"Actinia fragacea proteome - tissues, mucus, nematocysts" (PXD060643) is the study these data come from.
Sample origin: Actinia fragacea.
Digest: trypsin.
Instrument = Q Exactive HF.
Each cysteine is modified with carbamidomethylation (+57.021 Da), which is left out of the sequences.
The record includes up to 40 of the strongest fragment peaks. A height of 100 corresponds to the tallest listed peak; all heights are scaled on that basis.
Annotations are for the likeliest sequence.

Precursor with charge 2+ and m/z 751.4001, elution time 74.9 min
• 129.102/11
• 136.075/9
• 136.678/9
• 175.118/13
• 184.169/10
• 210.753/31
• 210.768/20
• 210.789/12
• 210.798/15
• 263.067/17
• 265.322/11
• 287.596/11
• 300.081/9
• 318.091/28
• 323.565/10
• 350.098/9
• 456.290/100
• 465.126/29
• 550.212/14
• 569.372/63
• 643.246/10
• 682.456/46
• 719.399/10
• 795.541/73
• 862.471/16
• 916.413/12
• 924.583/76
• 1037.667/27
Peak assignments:
| m/z | ion |
|---|---|
| 175.118 | y_1 |
| 456.290 | y_4 |
| 569.372 | y_5 |
| 682.456 | y_6 |
| 795.541 | y_7 |
| 924.583 | y_8 |
| 1037.667 | y_9 |
| 318.091 | b_3 |
| 465.126 | b_4 |
| 300.081 | b_3-H2O |
| 719.399 | parent-CH4SO++ |
| 263.067 | DM[Oxidation] internal |
| 350.098 | SDM[Oxidation] internal |
Call: DSDM[Oxidation]LELLLPAIR (very strong)
Modified residues: oxidation on M4
Backbone bonds with an ion: 8 of 12
Precursor neutral mass: 1500.786 Da